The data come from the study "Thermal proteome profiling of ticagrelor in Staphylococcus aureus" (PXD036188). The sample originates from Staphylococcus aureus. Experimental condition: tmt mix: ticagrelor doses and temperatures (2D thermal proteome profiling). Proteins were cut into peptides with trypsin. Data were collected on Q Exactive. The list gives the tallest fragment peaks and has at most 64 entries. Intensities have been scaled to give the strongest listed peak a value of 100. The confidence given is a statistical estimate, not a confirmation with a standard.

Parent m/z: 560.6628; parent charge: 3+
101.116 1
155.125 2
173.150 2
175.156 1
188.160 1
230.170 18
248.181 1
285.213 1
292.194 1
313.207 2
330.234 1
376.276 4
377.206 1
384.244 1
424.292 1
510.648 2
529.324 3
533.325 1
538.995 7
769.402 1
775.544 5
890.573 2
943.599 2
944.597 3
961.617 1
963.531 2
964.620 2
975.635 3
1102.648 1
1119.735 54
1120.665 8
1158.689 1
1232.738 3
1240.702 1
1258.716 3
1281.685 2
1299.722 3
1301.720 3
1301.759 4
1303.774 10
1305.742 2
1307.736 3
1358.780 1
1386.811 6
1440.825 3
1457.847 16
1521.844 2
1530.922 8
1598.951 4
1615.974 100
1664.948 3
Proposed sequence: (+229.16)-M(+15.99)AQEQNK(+229.16)K(+229.16) (prob. 90%)
PTMs: a TMT 6/10/11-plex tag on the N-terminus, oxidation on M1, a TMT 6/10/11-plex tag on K7 and a TMT 6/10/11-plex tag on K8; Formula: C63[13C]12H129N16[15N]3O21S; Matched intensity: 14%; Measured neutral mass: 1678.967 Da; Order not shown by the fragments: Q3-E4, N6-K7
Fragment assignments:
101.116 1 ?
155.125 2 ?
173.150 2 ?
175.156 1 ?
188.160 1 ?
230.170 18 tag ion
248.181 1 ?
285.213 1 ?
292.194 1 ?
313.207 2 ?
330.234 1 ?
376.276 4 y1
377.206 1 b1
384.244 1 b2-CH4SO
424.292 1 y3²⁺
510.648 2 ?
529.324 3 ?
533.325 1 ?
538.995 7 ?
769.402 1 b5-CH4SO
775.544 5 ?
890.573 2 ?
943.599 2 ?
944.597 3 ?
961.617 1 ?
963.531 2 ?
964.620 2 ?
975.635 3 y4
1102.648 1 ?
1119.735 54 ?
1120.665 8 ?
1158.689 1 ?
1232.738 3 y6
1240.702 1 b7-CH4SO
1258.716 3 ?
1281.685 2 ?
1299.722 3 ?
1301.720 3 ?
1301.759 4 ?
1303.774 10 y7
1305.742 2 ?
1307.736 3 ?
1358.780 1 ?
1386.811 6 ?
1440.825 3 ?
1457.847 16 ?
1521.844 2 ?
1530.922 8 ?
1598.951 4 ?
1615.974 100 ?
1664.948 3 ?